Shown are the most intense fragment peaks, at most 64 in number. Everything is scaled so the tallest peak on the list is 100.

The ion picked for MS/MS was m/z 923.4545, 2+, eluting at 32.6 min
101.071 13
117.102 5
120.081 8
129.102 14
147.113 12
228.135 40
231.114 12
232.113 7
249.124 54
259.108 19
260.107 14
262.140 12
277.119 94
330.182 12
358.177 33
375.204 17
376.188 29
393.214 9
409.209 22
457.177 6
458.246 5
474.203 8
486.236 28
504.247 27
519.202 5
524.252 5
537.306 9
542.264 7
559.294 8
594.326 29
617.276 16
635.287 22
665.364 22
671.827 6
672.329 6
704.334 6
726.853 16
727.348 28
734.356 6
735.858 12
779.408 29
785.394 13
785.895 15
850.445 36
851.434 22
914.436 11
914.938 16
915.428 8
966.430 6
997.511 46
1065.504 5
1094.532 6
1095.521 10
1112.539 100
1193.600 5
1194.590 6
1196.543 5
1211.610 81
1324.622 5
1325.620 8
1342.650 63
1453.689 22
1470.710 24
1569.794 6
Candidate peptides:
* EFVQMVDFANAGKFDK (very high, 99%)
Modifications: none
Calculated mass: 1844.8767 Da
Matched intensity: 89%
Bonds covered: 14 of 15
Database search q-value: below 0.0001
Protein's organism: Methanococcus maripaludis
Neutral mass: 1844.894 Da
Interpreted peaks: 101.071 -> imm. Q; 120.081 -> imm. F; 129.102 -> y1-H2O+; 147.113 -> y1+; 228.135 -> internal-VQ; 232.113 -> internal-QM-CO; 249.124 -> a2+; 259.108 -> b2-H2O+; 260.107 -> internal-QM; 262.140 -> y2+; 277.119 -> b2+; 358.177 -> b3-H2O+; 375.204 -> internal-FVQ; 376.188 -> b3+; 409.209 -> y3+; 458.246 -> internal-VQMV; 474.203 -> internal-QMVD; 486.236 -> b4-H2O+; 504.247 -> b4+; 537.306 -> y4+; 594.326 -> y5+; 617.276 -> b5-H2O+; 635.287 -> b5+; 665.364 -> y6+; 671.827 -> y12++; 672.329 -> y12++ 13C; 726.853 -> y13-H2O++; 727.348 -> y13-NH3++; 734.356 -> b6+; 735.858 -> y13++; 779.408 -> y7+; 785.394 -> y14++; 785.895 -> y14++ 13C; 850.445 -> y8+; 914.436 -> precursor-H2O++; 914.938 -> precursor-NH3++; 997.511 -> y9+; 1094.532 -> y10-H2O+; 1095.521 -> y10-NH3+; 1112.539 -> y10+; 1193.600 -> y11-H2O+; 1194.590 -> y11-NH3+; 1211.610 -> y11+; 1325.620 -> y12-NH3+; 1342.650 -> y12+; 1453.689 -> y13-NH3+; 1470.710 -> y13+

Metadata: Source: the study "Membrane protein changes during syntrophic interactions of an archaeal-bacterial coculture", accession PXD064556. Species listed for the study: Nitratidesulfovibrio vulgaris str. Hildenborough and Methanococcus maripaludis S2. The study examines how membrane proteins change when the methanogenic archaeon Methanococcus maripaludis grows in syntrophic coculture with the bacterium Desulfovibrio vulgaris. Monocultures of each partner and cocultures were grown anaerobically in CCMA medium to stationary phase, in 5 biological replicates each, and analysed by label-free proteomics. The sample: treatment: monoculture; material: whole cells; medium: CCMA medium, anaerobic, 37 °C; time: stationary phase. Digestion was done with trypsin. Instrument used: Orbitrap Exploris 480. Fragmentation used: HCD.